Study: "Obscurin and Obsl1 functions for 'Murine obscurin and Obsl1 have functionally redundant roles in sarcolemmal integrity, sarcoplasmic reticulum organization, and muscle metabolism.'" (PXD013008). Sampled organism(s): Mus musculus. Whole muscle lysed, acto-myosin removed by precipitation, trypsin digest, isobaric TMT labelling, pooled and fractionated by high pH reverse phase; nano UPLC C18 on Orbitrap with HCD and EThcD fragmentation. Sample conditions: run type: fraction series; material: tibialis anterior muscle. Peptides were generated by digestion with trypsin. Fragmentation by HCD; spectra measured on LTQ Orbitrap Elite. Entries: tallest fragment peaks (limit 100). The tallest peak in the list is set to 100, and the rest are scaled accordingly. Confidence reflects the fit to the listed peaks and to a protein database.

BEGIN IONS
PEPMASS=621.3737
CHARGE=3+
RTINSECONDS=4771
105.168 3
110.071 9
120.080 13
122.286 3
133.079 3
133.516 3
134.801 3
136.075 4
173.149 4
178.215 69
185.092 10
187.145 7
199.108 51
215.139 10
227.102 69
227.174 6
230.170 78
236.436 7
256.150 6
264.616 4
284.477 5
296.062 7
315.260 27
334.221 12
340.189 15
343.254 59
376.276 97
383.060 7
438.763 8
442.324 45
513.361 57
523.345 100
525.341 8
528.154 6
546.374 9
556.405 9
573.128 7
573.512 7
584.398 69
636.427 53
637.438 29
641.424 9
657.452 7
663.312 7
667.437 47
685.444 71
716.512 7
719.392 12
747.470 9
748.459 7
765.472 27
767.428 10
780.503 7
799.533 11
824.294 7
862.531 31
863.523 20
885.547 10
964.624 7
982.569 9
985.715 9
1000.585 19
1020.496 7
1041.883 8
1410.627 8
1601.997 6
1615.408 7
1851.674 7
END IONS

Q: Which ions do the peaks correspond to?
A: 523.345 is y(2), 376.276 is y(1), 230.170 is intact tag, 685.444 is b(5), 584.398 is b(4), 227.102 is internal PE, 343.254 is b(1), 513.361 is b(3), 636.427 is y(3), 199.108 is internal PE-CO, 667.437 is b(5)-H2O, 442.324 is b(2), 862.531 is y(5), 315.260 is a(1), 765.472 is y(4), 1000.585 is b(8), 340.189 is internal PEL, 120.080 is immonium F, 215.139 is internal TL, 556.405 is a(4), 982.569 is b(8)-H2O, 187.145 is internal TL-CO, 657.452 is a(5)

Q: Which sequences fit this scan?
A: (+229.16)-IVAATLSDPELFK(+229.16)
Assignment confidence: 0.99
Close rivals: none in contention

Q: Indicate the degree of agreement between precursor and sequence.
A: We calculate m/z 621.3728, so the error is +1.4 ppm.

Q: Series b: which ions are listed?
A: b1, b2, b3, b4, b5 and b8.

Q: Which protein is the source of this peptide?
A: Aspartate aminotransferase, cytoplasmic (Got1, P05201), residues 306 to 318.